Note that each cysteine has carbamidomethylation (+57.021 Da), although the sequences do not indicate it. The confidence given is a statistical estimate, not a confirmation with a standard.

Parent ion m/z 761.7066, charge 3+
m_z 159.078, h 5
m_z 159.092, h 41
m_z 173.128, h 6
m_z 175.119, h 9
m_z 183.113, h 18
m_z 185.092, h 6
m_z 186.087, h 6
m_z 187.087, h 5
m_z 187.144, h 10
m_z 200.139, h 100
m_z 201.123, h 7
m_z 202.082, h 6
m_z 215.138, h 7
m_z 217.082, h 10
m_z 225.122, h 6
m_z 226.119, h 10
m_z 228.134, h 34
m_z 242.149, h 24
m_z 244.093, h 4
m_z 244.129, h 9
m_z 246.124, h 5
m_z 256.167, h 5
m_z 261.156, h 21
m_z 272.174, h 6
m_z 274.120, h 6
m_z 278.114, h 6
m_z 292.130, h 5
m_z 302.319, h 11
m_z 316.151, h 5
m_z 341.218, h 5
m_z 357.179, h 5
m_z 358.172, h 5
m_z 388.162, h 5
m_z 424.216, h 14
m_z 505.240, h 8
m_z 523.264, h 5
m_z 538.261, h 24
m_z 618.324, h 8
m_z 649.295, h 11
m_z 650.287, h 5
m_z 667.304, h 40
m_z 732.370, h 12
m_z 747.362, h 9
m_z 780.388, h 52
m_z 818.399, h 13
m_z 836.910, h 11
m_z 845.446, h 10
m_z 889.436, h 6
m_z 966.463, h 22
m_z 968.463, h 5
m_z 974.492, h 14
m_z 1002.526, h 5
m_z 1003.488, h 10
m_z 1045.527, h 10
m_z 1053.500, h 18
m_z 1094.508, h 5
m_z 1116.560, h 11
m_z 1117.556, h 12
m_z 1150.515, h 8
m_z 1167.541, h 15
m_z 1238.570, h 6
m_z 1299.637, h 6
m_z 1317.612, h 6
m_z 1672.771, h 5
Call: NLGGDKFIEAANSWIENYNK
Chance of being right: 0.99
Not ruled out: none found
Molecular formula: C102H151N27O33 | Matched intensity: 69% | Backbone bonds with an ion: 13 of 19
Annotated peaks:
200.139 a_2
780.388 y_6
159.092 immonium W
667.304 y_5
228.134 b_2
538.261 y_4
966.463 y_7
261.156 y_2
1053.500 y_8
1167.541 y_9
424.216 y_3
974.492 b_9
732.370 b_7
1117.556 b_11 isotope
1116.560 b_11
649.295 y_5-H2O
845.446 b_8
1045.527 b_10
244.129 y_2-NH3
1150.515 y_9-NH3
278.114 internal NY
1299.637 b_13-H2O
202.082 internal NS
186.087 internal AN
1238.570 y_10
274.120 internal SW
246.124 internal SW-CO
358.172 b_7-NH3²⁺
388.162 internal NSW
650.287 y_5-NH3
523.264 b_10²⁺
357.179 internal IEN
244.093 internal EN

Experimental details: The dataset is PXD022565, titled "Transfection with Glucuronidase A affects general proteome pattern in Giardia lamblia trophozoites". Species of origin: Giardia duodenalis assemblage B. Recorded for this sample: strain: WBC6; material: trophozoites; genotype: wild type (untransfected); medium: modified TYI-S-33. Protease: trypsin. Run on Q Exactive HF, fragmented with HCD.